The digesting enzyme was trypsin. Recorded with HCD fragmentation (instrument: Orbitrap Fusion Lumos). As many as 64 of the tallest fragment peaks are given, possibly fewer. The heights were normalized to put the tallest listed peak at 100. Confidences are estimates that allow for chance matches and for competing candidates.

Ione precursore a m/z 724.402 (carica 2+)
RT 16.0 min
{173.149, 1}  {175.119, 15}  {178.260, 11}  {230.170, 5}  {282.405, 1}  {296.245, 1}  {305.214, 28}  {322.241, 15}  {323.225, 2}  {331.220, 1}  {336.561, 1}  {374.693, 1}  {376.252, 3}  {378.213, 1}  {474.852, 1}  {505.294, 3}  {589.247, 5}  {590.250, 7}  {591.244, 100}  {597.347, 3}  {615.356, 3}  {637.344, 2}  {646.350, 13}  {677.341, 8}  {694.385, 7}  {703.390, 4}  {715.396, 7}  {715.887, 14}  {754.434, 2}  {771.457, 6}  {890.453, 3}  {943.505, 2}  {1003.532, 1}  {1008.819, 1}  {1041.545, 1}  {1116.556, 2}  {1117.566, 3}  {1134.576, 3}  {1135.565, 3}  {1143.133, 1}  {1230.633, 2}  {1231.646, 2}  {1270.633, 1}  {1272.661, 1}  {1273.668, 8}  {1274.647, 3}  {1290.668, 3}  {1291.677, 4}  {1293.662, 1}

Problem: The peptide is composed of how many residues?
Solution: A total of 11 residues.

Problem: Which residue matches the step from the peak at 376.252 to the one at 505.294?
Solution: Observed difference: 129.042. Matching residue: glutamate (E). Residue mass: 129.043.

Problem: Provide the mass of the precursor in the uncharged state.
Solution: That works out to 1446.789 Da: (m/z − 1.00728) × 2.

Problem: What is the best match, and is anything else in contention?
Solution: (tmtpro)-AEGDAAALNRR (99%)

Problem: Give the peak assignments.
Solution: 175.119 [y1], 305.214 [cleaved tag], 331.220 [y2], 376.252 [b1], 505.294 [b2], 637.344 [b10(2+)], 677.341 [b4], 715.396 [parent-H2O(2+)], 715.887 [parent-NH3(2+)], 754.434 [y7-NH3], 771.457 [y7], 890.453 [b7], 943.505 [y9], 1003.532 [b8], 1273.668 [b10]